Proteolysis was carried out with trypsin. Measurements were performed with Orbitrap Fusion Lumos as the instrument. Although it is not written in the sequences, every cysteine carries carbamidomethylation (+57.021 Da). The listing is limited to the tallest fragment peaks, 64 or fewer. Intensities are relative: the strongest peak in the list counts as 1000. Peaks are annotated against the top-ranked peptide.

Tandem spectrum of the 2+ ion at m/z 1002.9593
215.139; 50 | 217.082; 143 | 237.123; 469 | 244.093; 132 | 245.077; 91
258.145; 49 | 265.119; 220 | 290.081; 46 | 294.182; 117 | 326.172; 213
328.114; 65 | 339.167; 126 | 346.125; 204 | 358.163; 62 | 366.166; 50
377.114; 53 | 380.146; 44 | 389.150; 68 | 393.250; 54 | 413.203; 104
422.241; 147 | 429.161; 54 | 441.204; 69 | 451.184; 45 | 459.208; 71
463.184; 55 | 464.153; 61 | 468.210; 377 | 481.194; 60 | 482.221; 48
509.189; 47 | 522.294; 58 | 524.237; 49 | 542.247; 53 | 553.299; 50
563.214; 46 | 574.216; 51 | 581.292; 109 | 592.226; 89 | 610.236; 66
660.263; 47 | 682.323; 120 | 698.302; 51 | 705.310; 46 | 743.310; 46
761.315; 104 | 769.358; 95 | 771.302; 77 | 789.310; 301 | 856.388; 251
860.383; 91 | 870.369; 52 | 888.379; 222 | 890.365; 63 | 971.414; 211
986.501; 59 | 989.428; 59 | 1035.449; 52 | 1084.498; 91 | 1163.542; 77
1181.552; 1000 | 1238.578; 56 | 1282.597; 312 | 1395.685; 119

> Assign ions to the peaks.
294.18 y2 +FK | 393.25 y3 +V | 522.29 y4 +E | 682.32 y5 +C | 769.36 y6 +S | 856.39 y7 +S | 971.41 y8 +D | 1084.50 y9 +L | 1181.55 y10 +P | 1282.60 y11 +T | 1395.69 y12 +L | 265.12 b2 +TY | 366.17 b3 +T | 481.19 b4 +D | 610.24 b5 +E | 1163.54 y10-H2O | 463.18 b4-H2O | 592.23 b5-H2O | 705.31 b6-H2O | 237.12 a2 | 215.14 int LT | 217.08 int TD | 245.08 int DE | 290.08 int CE | 326.17 int PLD | 328.11 int TDE-H2O | 346.13 int TDE | 358.16 int DEL | 377.11 int SCE | 380.15 int YTD | 389.15 int CEV | 413.20 int PLDS | 459.21 int TDEL | 509.19 int YTDE | 660.26 int PLDSSC

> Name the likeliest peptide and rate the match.
  TYTDELTPLDSSCEVFK [0.99]

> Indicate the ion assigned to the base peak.
The signal at m/z 1181.552 corresponds to y10, namely the last 10 residues (PLDSSCEVFK), charge 1+.

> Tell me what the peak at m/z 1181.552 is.
m/z 1181.552 is identified as y10, representing the last 10 residues (PLDSSCEVFK), charge 1+.